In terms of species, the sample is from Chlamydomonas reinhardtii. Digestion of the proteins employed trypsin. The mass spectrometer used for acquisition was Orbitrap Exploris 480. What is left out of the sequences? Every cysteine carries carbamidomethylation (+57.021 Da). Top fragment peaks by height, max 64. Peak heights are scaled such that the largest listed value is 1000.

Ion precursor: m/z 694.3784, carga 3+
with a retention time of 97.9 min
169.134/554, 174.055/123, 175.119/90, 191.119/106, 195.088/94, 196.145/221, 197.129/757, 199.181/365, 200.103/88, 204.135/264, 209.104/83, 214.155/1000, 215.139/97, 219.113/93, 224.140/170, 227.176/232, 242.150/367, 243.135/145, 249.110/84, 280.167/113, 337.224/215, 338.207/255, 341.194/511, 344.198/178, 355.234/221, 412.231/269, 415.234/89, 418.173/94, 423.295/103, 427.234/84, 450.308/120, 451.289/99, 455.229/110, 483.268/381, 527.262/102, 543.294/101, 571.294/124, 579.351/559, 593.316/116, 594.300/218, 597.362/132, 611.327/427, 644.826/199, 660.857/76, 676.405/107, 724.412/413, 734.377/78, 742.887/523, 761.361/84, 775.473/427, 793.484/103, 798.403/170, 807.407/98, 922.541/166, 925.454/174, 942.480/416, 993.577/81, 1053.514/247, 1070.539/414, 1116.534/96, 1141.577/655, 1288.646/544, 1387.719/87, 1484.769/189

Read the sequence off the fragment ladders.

In neutral form, the 3+ precursor at m/z 694.3784 has a mass of 2080.113 Da.

y series, C-terminal residue first, counted from water plus a proton (19.018):
y2 204.135: +185.117 = a gap, perhaps G + K
y3 341.194: +137.059 = H
y4 412.231: +71.037 = A
y5 483.268: +71.037 = A
y6 611.327: +128.059 = Q
y7 724.412: +113.085 = L/I
y 942.480: +218.068 = a gap, perhaps A + M(+15.99), or M + S
y 1070.539: +128.059 = Q
y 1141.577: +71.038 = A
y 1288.646: +147.069 = F
y 1387.719: +99.073 = V
y 1484.769: +97.050 = P
Last y ion to whole peptide (MH+): 596.35 = a gap of unknown composition

b ions: N-terminus first, starting mass one proton (1.007):
b2 242.150: +241.143 = a gap, perhaps L/I + Q
b3 355.234: +113.084 = L/I
b5 597.362: +242.128 = a gap, perhaps E + L/I, or K + N
b7 793.484: +196.122 = a gap, perhaps P + V

Together the steps give <241.143>L<242.128>PVFAQ<218.068>LQAAH<185.117>, with each open stretch written as its mass. Leu and Ile weigh the same, so both are written L.

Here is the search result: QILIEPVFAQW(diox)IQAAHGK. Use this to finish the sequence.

The gap of 241.143 is QI, calculated 241.143.
The gap of 242.128 is IE, calculated 242.127.
The gap of 218.068 is W(diox), calculated 218.069.
The gap of 185.117 is GK, calculated 185.116.
Calculated mass 2080.111 Da; observed 2080.113 Da.

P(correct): 0.90
Assignments: 169.134: int PV-28, 191.119: int FA-28, 195.088: int HG, 197.129: int PV, 199.181: int IL-28, 200.103: int AQ, 204.135: y2, 209.104: int AH, 214.155: a2, 215.139: int IE-28, 219.113: int FA, 224.140: b2-18, 227.176: int IL, 242.150: b2, 243.135: int IE, 337.224: b3-18, 338.207: b3-17, 341.194: y3, 344.198: int PVF, 355.234: b3, 412.231: y4, 415.234: int PVFA, 418.173: int AQW(diox), 450.308: b4-18, 451.289: b4-17, 483.268: y5, 527.262: y9-17^2, 543.294: int PVFAQ, 571.294: y10^2, 579.351: b5-18, 594.300: y6-17, 597.362: b5, 611.327: y6, 644.826: y11^2, 676.405: b6-18, 724.412: y7, 734.377: y13-17^2, 742.887: y13^2, 761.361: int PVFAQW(diox), 775.473: b7-18, 793.484: b7, 798.403: y14-18^2, 807.407: y14^2, 922.541: b8-18, 925.454: y8-17, 942.480: y8, 993.577: b9-18, 1053.514: y9-17, 1070.539: y9, 1141.577: y10, 1288.646: y11, 1387.719: y12, 1484.769: y13